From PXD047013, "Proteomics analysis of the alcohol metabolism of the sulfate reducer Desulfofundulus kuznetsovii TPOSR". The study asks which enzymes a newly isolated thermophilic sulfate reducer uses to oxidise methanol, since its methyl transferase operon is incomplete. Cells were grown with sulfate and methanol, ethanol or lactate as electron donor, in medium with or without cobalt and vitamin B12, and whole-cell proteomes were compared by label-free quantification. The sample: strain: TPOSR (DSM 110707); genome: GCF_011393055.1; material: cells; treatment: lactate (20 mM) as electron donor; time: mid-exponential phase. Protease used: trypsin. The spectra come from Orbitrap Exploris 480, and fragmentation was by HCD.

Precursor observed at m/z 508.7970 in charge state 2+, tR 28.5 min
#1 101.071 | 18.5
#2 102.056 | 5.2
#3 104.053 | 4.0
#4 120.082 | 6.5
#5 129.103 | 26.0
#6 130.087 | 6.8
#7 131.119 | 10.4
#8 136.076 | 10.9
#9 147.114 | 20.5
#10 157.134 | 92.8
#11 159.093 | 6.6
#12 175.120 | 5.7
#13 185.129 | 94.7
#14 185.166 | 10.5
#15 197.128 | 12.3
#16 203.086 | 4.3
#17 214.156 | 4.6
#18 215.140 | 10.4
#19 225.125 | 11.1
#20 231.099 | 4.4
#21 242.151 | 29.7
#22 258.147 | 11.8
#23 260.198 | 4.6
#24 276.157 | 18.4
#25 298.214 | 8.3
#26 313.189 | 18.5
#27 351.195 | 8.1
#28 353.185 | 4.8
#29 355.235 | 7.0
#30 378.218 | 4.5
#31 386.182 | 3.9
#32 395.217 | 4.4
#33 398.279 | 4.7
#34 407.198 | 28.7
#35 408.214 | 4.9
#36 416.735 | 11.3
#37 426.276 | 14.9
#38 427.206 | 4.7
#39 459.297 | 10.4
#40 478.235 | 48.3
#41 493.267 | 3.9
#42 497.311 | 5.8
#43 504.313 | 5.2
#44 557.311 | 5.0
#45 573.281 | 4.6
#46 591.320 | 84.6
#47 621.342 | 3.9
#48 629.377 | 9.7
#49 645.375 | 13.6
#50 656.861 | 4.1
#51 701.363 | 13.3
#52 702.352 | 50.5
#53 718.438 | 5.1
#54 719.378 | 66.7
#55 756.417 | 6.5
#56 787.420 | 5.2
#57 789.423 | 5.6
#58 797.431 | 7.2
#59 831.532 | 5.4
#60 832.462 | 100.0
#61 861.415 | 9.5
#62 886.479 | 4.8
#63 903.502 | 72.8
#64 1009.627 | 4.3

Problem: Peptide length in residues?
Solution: It contains 9 residues.

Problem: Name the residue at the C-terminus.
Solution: It is lysine (K).

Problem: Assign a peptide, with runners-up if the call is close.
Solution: LALQLAMEK (very strong, 99%)

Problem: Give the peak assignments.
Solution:
147.11	y1
276.16	y2
407.20	y3
478.24	y4
591.32	y5
719.38	y6
832.46	y7
416.74	y7 2+
903.50	y8
185.13	b2
298.21	b3
426.28	b4
129.10	y1-H2O
130.09	y1-NH3
258.15	y2-H2O
701.36	y6-H2O
702.35	y6-NH3
886.48	y8-NH3
157.13	a2
398.28	a4
203.09	int(AM)
214.16	int(LQ-CO)
242.15	int(LQ)
313.19	int(ALQ)
355.24	int(LQL)
101.07	Q immonium
102.06	E immonium
104.05	M immonium

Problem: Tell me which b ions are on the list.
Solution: b2, b3 and b4.

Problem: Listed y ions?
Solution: y1, y2, y3, y4, y5, y6, y7 and y8.

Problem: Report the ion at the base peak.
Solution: m/z 832.462 is due to y7, that is, the last 7 residues (LQLAMEK), charge 1+.